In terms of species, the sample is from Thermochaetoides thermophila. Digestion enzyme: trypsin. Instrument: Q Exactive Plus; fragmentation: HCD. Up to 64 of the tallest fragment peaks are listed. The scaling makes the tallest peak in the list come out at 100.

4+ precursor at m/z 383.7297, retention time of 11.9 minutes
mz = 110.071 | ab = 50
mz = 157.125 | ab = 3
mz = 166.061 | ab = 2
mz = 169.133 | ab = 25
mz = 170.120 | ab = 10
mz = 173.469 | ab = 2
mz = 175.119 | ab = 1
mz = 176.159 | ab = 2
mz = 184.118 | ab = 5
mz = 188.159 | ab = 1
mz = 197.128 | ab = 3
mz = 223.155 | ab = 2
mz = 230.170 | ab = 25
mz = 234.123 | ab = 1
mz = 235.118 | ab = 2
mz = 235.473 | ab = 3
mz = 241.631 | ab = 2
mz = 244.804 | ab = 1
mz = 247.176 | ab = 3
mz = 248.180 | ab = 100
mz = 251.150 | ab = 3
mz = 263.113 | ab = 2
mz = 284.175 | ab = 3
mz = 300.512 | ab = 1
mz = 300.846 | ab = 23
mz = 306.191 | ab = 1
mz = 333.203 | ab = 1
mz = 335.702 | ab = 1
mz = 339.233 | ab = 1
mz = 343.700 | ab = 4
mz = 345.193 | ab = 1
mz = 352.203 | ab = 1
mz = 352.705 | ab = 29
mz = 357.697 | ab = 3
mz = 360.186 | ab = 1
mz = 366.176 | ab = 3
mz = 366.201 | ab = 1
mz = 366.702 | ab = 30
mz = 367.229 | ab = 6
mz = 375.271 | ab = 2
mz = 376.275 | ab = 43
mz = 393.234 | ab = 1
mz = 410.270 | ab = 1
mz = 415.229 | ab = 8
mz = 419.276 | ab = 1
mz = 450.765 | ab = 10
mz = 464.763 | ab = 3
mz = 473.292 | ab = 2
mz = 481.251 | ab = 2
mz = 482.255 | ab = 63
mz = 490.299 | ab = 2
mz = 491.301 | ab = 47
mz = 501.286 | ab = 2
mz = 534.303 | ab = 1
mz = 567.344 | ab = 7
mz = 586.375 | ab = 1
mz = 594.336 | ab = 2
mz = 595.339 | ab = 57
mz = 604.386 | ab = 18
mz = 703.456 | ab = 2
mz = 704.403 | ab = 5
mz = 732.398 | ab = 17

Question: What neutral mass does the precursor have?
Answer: It is 1530.890 Da, since (m/z − 1.00728) × 4 gives that value.

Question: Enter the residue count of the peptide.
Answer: 9 residues.

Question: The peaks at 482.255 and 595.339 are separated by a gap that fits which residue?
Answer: The gap amounts to 113.084; the matching residue is leucine or isoleucine (L/I) at residue mass 113.084.

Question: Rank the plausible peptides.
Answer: (tmt)-HDIHPVIDK(tmt)
Match confidence: 0.99

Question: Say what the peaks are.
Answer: 482.255: b2 | 595.339: b3 | 110.071: immonium H | 491.301: y2 | 376.275: y1 | 366.702: b4++ | 230.170: intact tag | 169.133: internal-PV-CO | 604.386: y3 | 732.398: b4 | 415.229: b5++ | 567.344: a3 | 367.229: b1 | 184.118: b1++ | 704.403: a4 | 251.150: internal-IH | 197.128: internal-PV | 357.697: b4-H2O++ | 464.763: b6++ | 366.176: internal-DIH | 241.631: b2++ | 223.155: internal-IH-CO | 473.292: y2-H2O | 235.118: internal-HP | 703.456: y4 | 244.804: b4+++ | 586.375: y3-H2O | 339.233: a1

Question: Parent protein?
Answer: Alcohol dehydrogenase-like protein (CTHT_0049370, G0SB93, Chaetomium thermophilum), residues 309 to 317.

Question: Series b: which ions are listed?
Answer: b1, b2, b3, b4, b5 and b6.

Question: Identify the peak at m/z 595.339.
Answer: m/z 595.339 corresponds to b3, i.e. the first 3 residues (HDI), charge 1+.